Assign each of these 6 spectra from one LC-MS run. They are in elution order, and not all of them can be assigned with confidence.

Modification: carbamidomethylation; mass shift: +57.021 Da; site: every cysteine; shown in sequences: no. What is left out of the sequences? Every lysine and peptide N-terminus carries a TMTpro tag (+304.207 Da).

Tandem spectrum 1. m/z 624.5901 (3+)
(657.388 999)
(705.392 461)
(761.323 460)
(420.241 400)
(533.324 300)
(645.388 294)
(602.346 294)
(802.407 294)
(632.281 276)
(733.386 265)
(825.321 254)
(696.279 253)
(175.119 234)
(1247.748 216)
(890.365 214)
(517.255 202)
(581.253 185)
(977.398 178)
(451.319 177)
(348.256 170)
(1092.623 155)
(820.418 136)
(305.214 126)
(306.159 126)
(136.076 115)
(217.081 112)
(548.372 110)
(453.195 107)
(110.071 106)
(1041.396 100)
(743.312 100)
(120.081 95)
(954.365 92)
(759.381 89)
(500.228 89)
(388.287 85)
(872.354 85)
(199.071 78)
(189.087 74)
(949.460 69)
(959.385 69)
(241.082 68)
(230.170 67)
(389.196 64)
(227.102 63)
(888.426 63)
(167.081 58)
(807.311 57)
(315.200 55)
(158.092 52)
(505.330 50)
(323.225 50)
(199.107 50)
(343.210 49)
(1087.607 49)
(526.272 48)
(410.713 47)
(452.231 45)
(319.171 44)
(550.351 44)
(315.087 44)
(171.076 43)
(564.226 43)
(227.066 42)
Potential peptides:
#1 DLS(+79.97)MSEEDQM(+15.99)MR [highly likely, 90%]
#2 DLS(+79.97)MSEEDQMM(+15.99)R [less likely, 5%]
Localization is not certain.
Mods: phosphorylation on S3 and oxidation on M10
Molecular formula: C64[13C]7H120N17[15N]2O31PS3
Explained intensity: 49%
Assignments under the best match:
(657.388 999) ?
(705.392 461) ?
(761.323 460) y6-64
(420.241 400) b1
(533.324 300) b2
(645.388 294) ?
(602.346 294) b3-98
(802.407 294) ?
(632.281 276) y5-64
(733.386 265) b4-98
(825.321 254) y6
(696.279 253) y5
(175.119 234) y1
(1247.748 216) ?
(890.365 214) y7-64
(517.255 202) y4-64
(581.253 185) y4
(977.398 178) y8-64
(451.319 177) ?
(348.256 170) ?
(1092.623 155) ?
(820.418 136) b5-98
(305.214 126) intact tag
(306.159 126) y2
(136.076 115) ?
(217.081 112) ?
(548.372 110) ?
(453.195 107) y3
(110.071 106) ?
(1041.396 100) y8
(743.312 100) ?
(120.081 95) ?
(954.365 92) y7
(759.381 89) ?
(500.228 89) ?
(388.287 85) ?
(872.354 85) ?
(199.071 78) ?
(189.087 74) ?
(949.460 69) b6-98
(959.385 69) ?
(241.082 68) ?
(230.170 67) ?
(389.196 64) y3-64
(227.102 63) y3^2+
(888.426 63) ?
(167.081 58) ?
(807.311 57) y6-18
(315.200 55) ?
(158.092 52) y1-17
(505.330 50) a2
(323.225 50) ?
(199.107 50) ?
(343.210 49) ?
(1087.607 49) ?
(526.272 48) ?
(410.713 47) ?
(452.231 45) ?
(319.171 44) ?
(550.351 44) ?
(315.087 44) ?
(171.076 43) ?
(564.226 43) y4-17
(227.066 42) ?

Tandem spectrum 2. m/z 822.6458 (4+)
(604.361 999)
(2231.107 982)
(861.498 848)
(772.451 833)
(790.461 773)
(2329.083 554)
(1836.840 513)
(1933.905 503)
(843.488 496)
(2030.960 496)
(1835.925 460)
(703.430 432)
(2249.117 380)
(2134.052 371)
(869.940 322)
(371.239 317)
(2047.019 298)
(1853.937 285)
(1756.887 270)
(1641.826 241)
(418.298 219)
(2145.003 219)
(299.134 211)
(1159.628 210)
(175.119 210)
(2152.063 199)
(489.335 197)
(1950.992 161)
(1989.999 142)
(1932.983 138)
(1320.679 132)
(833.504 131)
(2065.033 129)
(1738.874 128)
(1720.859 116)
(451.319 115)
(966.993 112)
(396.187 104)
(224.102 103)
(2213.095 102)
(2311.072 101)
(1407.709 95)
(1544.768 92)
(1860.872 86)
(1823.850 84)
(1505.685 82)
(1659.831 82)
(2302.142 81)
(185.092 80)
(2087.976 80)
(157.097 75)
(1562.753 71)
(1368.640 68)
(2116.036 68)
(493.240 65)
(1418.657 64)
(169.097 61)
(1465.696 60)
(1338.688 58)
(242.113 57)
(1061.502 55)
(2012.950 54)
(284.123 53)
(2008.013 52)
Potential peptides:
#1 LADVSAPSGGPPPPHS(+79.97)PYSGPPSRGS(+79.97)PVR [less likely, 30%]
#2 LADVSAPSGGPPPPHS(+79.97)PYS(+79.97)GPPSRGSPVR [less likely, 20%]
#3 LADVSAPSGGPPPPHS(+79.97)PYSGPPS(+79.97)RGSPVR [less likely, 15%]
#4 LADVSAPSGGPPPPHSPYSGPPS(+79.97)RGS(+79.97)PVR [less likely, 5%]
Localization is not certain.
Assignments under the best match:
(604.361 999) b3
(2231.107 982) ?
(861.498 848) b6
(772.451 833) b5-18
(790.461 773) b5
(2329.083 554) y23-98
(1836.840 513) y17-98
(1933.905 503) y18-98
(843.488 496) b6-18
(2030.960 496) y19-98
(1835.925 460) ?
(703.430 432) b4
(2249.117 380) ?
(2134.052 371) ?
(869.940 322) ?
(371.239 317) y3
(2047.019 298) ?
(1853.937 285) ?
(1756.887 270) ?
(1641.826 241) ?
(418.298 219) b1
(2145.003 219) y21-98
(299.134 211) int PSGG
(1159.628 210) b10
(175.119 210) y1
(2152.063 199) ?
(489.335 197) b2
(1950.992 161) ?
(1989.999 142) ?
(1932.983 138) ?
(1320.679 132) ?
(833.504 131) a6
(2065.033 129) ?
(1738.874 128) ?
(1720.859 116) ?
(451.319 115) ?
(966.993 112) ?
(396.187 104) int PSGGP
(224.102 103) int PSG-18
(2213.095 102) ?
(2311.072 101) ?
(1407.709 95) ?
(1544.768 92) ?
(1860.872 86) ?
(1823.850 84) ?
(1505.685 82) y14-98
(1659.831 82) ?
(2302.142 81) ?
(185.092 80) int PS
(2087.976 80) y20-98
(157.097 75) int PS-28
(1562.753 71) ?
(1368.640 68) ?
(2116.036 68) ?
(493.240 65) int PSGGPP
(1418.657 64) y13-18
(169.097 61) int AP
(1465.696 60) ?
(1338.688 58) y13-98
(242.113 57) int PSG
(1061.502 55) ?
(2012.950 54) ?
(284.123 53) ?
(2008.013 52) ?

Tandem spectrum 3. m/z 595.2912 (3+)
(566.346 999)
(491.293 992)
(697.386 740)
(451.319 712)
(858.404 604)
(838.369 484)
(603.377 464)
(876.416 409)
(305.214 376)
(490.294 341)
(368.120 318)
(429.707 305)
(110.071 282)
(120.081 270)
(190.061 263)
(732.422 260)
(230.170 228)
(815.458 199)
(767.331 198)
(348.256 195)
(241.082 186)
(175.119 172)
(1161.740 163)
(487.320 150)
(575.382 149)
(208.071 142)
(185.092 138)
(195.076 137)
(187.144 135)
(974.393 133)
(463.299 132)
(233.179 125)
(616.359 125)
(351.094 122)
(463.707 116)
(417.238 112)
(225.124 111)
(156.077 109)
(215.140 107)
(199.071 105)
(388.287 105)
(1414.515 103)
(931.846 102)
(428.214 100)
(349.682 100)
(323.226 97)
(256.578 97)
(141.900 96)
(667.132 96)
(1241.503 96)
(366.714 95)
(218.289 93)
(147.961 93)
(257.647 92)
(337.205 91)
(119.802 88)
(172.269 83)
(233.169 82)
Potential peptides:
#1 WS(+79.97)SNDLMDK [about even, 55%]
#2 WSS(+79.97)NDLMDK [about even, 40%]
Localization is not certain.
Assignments under the best match:
(566.346 999) y2
(491.293 992) b1
(697.386 740) y3
(451.319 712) y1
(858.404 604) ?
(838.369 484) ?
(603.377 464) ?
(876.416 409) b5-98
(305.214 376) intact tag
(490.294 341) ?
(368.120 318) ?
(429.707 305) ?
(110.071 282) ?
(120.081 270) ?
(190.061 263) ?
(732.422 260) ?
(230.170 228) ?
(815.458 199) ?
(767.331 198) ?
(348.256 195) ?
(241.082 186) ?
(175.119 172) ?
(1161.740 163) ?
(487.320 150) ?
(575.382 149) ?
(208.071 142) ?
(185.092 138) ?
(195.076 137) ?
(187.144 135) ?
(974.393 133) b5
(463.299 132) a1
(233.179 125) ?
(616.359 125) ?
(351.094 122) ?
(463.707 116) ?
(417.238 112) ?
(225.124 111) ?
(156.077 109) ?
(215.140 107) ?
(199.071 105) ?
(388.287 105) ?
(1414.515 103) ?
(931.846 102) ?
(428.214 100) ?
(349.682 100) ?
(323.226 97) ?
(256.578 97) ?
(141.900 96) ?
(667.132 96) ?
(1241.503 96) ?
(366.714 95) ?
(218.289 93) ?
(147.961 93) ?
(257.647 92) ?
(337.205 91) ?
(119.802 88) ?
(172.269 83) ?
(233.169 82) ?

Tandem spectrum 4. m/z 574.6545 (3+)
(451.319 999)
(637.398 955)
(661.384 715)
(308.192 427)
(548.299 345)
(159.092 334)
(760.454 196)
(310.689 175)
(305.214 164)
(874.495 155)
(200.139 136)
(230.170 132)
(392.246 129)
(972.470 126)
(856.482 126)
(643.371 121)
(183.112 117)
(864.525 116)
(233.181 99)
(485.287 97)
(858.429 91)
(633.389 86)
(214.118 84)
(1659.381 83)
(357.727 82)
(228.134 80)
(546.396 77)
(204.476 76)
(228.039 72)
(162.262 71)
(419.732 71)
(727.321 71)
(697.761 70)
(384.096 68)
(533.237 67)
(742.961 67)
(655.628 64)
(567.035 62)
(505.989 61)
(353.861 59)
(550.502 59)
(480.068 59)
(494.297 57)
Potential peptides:
#1 SSS(+79.97)LVNLWK [more likely than not, 70%]
#2 SS(+79.97)SLVNLWK [less likely, 30%]
Localization is not certain.
Assignments under the best match:
(451.319 999) y1
(637.398 955) y2
(661.384 715) b4-98
(308.192 427) ?
(548.299 345) b3-98
(159.092 334) imm. W
(760.454 196) b5-98
(310.689 175) y2-17^2+
(305.214 164) intact tag
(874.495 155) b6-98
(200.139 136) int NL-28
(230.170 132) ?
(392.246 129) b1
(972.470 126) b6
(856.482 126) ?
(643.371 121) ?
(183.112 117) ?
(864.525 116) y4
(233.181 99) ?
(485.287 97) ?
(858.429 91) b5
(633.389 86) ?
(214.118 84) int VN
(1659.381 83) ?
(357.727 82) ?
(228.134 80) int NL
(546.396 77) ?
(204.476 76) ?
(228.039 72) ?
(162.262 71) ?
(419.732 71) ?
(727.321 71) ?
(697.761 70) ?
(384.096 68) ?
(533.237 67) ?
(742.961 67) ?
(655.628 64) ?
(567.035 62) ?
(505.989 61) ?
(353.861 59) ?
(550.502 59) ?
(480.068 59) ?
(494.297 57) ?

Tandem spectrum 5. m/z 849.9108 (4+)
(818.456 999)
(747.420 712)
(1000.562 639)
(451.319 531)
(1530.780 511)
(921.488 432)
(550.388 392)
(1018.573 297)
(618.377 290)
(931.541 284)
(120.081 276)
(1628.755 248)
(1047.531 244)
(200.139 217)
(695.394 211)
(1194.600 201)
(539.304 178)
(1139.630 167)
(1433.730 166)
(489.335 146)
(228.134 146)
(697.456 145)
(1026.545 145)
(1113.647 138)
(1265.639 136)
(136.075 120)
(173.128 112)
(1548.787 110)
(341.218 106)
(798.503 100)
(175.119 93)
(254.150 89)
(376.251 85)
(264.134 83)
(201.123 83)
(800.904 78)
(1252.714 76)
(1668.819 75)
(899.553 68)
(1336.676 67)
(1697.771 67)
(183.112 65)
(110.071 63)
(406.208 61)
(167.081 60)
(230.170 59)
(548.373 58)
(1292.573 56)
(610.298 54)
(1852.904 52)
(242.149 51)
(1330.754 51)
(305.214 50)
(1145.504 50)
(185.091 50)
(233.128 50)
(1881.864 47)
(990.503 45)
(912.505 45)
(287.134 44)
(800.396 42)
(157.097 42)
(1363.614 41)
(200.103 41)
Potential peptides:
#1 ALEEALSIQASPSS(+79.97)PPAAFGS(+79.97)PEGVGGHLR [highly likely, 85%]
#2 ALEEALSIQAS(+79.97)PSSPPAAFGS(+79.97)PEGVGGHLR [less likely, 10%]
Localization is not certain.
Mods: phosphorylation on S14 and phosphorylation on S21
Molecular formula: C136[13C]7H229N37[15N]2O52P2
Explained intensity: 71%
Assignments under the best match:
(818.456 999) b5
(747.420 712) b4
(1000.562 639) b7-18
(451.319 531) ?
(1530.780 511) y16-98
(921.488 432) y9
(550.388 392) ?
(1018.573 297) b7
(618.377 290) b3
(931.541 284) b6
(120.081 276) imm. F
(1628.755 248) y16
(1047.531 244) y11-98
(200.139 217) ?
(695.394 211) y7
(1194.600 201) y12-98
(539.304 178) y5
(1139.630 167) ?
(1433.730 166) y15-98
(489.335 146) b2
(228.134 146) ?
(697.456 145) ?
(1026.545 145) ?
(1113.647 138) b8-18
(1265.639 136) y13-98
(136.075 120) ?
(173.128 112) int LS-28
(1548.787 110) ?
(341.218 106) ?
(798.503 100) ?
(175.119 93) y1
(254.150 89) ?
(376.251 85) b1
(264.134 83) ?
(201.123 83) int LS
(800.904 78) ?
(1252.714 76) ?
(1668.819 75) ?
(899.553 68) ?
(1336.676 67) y14-98
(1697.771 67) y17-98
(183.112 65) int LS-18
(110.071 63) imm. H
(406.208 61) ?
(167.081 60) int SP-18
(230.170 59) ?
(548.373 58) ?
(1292.573 56) y12
(610.298 54) ?
(1852.904 52) ?
(242.149 51) int IQ
(1330.754 51) b10
(305.214 50) intact tag
(1145.504 50) y11
(185.091 50) int SP
(233.128 50) ?
(1881.864 47) y19-98
(990.503 45) y10-98
(912.505 45) ?
(287.134 44) int QAS
(800.396 42) ?
(157.097 42) int GV
(1363.614 41) y13
(200.103 41) int QA

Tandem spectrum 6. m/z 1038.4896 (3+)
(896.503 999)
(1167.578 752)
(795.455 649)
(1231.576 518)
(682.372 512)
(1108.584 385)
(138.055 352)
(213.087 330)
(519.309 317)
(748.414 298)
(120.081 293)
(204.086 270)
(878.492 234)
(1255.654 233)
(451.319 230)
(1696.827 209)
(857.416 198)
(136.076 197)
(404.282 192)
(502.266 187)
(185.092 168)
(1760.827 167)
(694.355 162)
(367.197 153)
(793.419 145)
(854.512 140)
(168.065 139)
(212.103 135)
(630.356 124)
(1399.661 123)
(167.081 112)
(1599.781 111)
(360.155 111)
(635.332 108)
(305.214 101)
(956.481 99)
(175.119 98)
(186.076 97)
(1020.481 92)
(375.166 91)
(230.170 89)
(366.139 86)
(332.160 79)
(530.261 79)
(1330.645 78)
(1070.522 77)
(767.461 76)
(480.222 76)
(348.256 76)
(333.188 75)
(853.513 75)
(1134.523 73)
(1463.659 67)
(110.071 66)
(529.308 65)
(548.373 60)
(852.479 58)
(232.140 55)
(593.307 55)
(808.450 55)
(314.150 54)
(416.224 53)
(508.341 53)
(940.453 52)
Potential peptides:
#1 VDYLTPDFPSLS(+79.97)YPNYYTLM(+15.99)TGR [more likely than not, 80%]
#2 VDYLTPDFPS(+79.97)LSYPNYYTLM(+15.99)TGR [less likely, 20%]
Localization is not certain.
Assignments under the best match:
(896.503 999) b5
(1167.578 752) y10-64
(795.455 649) b4
(1231.576 518) y10
(682.372 512) b3
(1108.584 385) b7
(138.055 352) ?
(213.087 330) int PD
(519.309 317) b2
(748.414 298) ?
(120.081 293) imm. F
(204.086 270) ?
(878.492 234) b5-18
(1255.654 233) b8
(451.319 230) ?
(1696.827 209) ?
(857.416 198) y7
(136.076 197) imm. Y
(404.282 192) b1
(502.266 187) ?
(185.092 168) int PS
(1760.827 167) y15-98
(694.355 162) y6
(367.197 153) ?
(793.419 145) y7-64
(854.512 140) ?
(168.065 139) ?
(212.103 135) int PN
(630.356 124) y6-64
(1399.661 123) ?
(167.081 112) int PS-18
(1599.781 111) ?
(360.155 111) int PDF
(635.332 108) ?
(305.214 101) intact tag
(956.481 99) y8-64
(175.119 98) y1
(186.076 97) ?
(1020.481 92) y8
(375.166 91) int YPN
(230.170 89) ?
(366.139 86) ?
(332.160 79) int FPS
(530.261 79) ?
(1330.645 78) y11-64
(1070.522 77) y9-64
(767.461 76) a4
(480.222 76) y4
(348.256 76) ?
(333.188 75) y3
(853.513 75) ?
(1134.523 73) y9
(1463.659 67) y12-98
(110.071 66) ?
(529.308 65) y5-64
(548.373 60) ?
(852.479 58) ?
(232.140 55) y2
(593.307 55) y5
(808.450 55) ?
(314.150 54) int FPS-18
(416.224 53) y4-64
(508.341 53) ?
(940.453 52) ?

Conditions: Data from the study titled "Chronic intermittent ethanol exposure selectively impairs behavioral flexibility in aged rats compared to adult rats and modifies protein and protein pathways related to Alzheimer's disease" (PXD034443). The sample derives from Rattus norvegicus. Sample conditions: material: hippocampus; time: aged (70 weeks old at start); extract: phosphopeptide enrichment; tmt mix: ethanol gavage and water gavage rats; fraction: 11. Cleaved with trypsin. The instrument used was Q Exactive HF.